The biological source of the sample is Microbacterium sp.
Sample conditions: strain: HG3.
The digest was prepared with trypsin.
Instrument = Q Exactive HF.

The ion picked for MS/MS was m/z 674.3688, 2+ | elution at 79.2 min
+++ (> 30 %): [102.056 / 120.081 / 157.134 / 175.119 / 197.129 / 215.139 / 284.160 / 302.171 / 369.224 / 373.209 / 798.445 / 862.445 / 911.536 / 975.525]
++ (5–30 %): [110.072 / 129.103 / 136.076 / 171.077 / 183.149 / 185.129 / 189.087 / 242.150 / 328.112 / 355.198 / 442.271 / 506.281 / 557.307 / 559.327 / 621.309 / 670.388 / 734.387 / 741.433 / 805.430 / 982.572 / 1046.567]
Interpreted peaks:
y1 +R	175.119
y4 +ALM[+15.9949]	506.281
y5 +D	621.309
y6 +L	734.387
y7 +A	805.430
y8 +G	862.445
y9 +L	975.525
y10 +A	1046.567
b2 +ST	189.087
b3 +I	302.171
b4 +A	373.209
y5-CH4SO	557.307
y6-CH4SO	670.388
y8-CH4SO	798.445
y9-CH4SO	911.536
y10-CH4SO	982.572
b2-H2O	171.077
b3-H2O	284.160
b4-H2O	355.198
int IA-CO	157.134
int IA	185.129
int TI-H2O	197.129
int TI	215.139
int ALG	242.150
Interpretation: STIALGALDALM[+15.9949]R
P(correct): 0.99
PTMs: oxidation on M12
Calculated monoisotopic mass: 1346.7228 Da
Error: +0.2 ppm
Intensity explained: 74%
Observed mass: 1346.723 Da